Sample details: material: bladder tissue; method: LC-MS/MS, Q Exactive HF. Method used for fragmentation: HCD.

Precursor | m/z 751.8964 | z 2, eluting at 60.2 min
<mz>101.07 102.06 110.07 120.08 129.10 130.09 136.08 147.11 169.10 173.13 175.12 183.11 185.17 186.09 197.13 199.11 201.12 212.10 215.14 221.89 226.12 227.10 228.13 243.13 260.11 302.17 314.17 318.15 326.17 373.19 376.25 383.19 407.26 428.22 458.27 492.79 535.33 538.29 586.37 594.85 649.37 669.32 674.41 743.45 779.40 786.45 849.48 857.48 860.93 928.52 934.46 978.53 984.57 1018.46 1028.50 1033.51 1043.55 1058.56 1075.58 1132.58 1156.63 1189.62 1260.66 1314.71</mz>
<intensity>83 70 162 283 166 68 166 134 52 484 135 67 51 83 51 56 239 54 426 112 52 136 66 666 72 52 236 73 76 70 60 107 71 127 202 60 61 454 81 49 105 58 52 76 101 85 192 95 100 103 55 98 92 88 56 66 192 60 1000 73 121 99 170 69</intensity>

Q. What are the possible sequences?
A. LEANPEVTNQFLK [0.99]

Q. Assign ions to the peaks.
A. 1075.58 is y9+, 243.13 is b2+, 173.13 is int. VT-CO, 538.29 is y9++, 215.14 is a2+, 120.08 is immonium F, 201.12 is int. VT, 314.17 is b3+, 849.48 is y7+, 1260.66 is y11+, 129.10 is y1-H2O+, 227.10 is int. PE, 147.11 is y1+, 428.22 is b4+, 649.37 is y5+, 1189.62 is y10+, 978.53 is y8+, 186.09 is int. AN, 101.07 is immonium Q, 326.17 is int. PEV, 407.26 is y3+, 102.06 is immonium E, 130.09 is y1-NH3+, 183.11 is int. VT-H2O, 535.33 is y4+, 1058.56 is y9-NH3+, 669.32 is int. PEVTNQ, 199.11 is int. PE-CO, 212.10 is int. NP

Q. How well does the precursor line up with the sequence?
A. With a calculated m/z of 751.8961, the error comes to +0.4 ppm.

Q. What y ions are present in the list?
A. y1, y3, y4, y5, y7, y8, y9, y10 and y11.

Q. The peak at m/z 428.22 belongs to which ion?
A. The peak at m/z 428.22 is assigned to b4+, which represents the first 4 residues (LEAN), charge 1+.